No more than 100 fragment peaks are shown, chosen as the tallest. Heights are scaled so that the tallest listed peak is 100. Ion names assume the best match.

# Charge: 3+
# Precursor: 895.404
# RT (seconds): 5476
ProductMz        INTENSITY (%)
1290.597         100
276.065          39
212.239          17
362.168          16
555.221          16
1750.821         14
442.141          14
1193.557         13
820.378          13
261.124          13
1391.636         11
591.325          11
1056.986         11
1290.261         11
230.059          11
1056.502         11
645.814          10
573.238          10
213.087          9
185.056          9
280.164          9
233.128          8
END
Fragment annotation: 591.325 = y5; 820.378 = y8 +GGD; 1193.557 = y11 +PFE; 1290.597 = y12 +P; 645.814 = y12^2; 1391.636 = y13 +T; 1750.821 = y16 +PDF; 1056.502 = y19^2 +PYT; 276.065 = b2 +C(+57.02)D; 573.238 = b5 +PSL; 442.141 = b4-18; 555.221 = b5-18; 213.087 = int. DP; 233.128 = int. PY-28; 261.124 = int. PY
Possible identities:
1. C(+57.02)DPSLPYTPDFTPPFEGGDNKSSR | high
Modified residues: carbamidomethylation on C1
Calculated mass: 2683.1860 Da
Intensity explained: 78%
Bond coverage: 8 of 23
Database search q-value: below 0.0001
Measured neutral mass: 2683.190 Da
Order taken from the database: C1-D2, P3-L5, P6-T8, P9-F11, P14-E16, G17-D19, N20-R24

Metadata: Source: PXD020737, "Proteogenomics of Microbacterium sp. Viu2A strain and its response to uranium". The sample was taken from Microbacterium sp. Proteins separated briefly by SDS-PAGE, excised as polyacrylamide bands, trypsin-digested; peptides analysed by nanoLC-MS/MS on a Q Exactive HF with a 180-min gradient. Sample details: strain: Viu2A. For digestion, trypsin was used. Run on Q Exactive HF.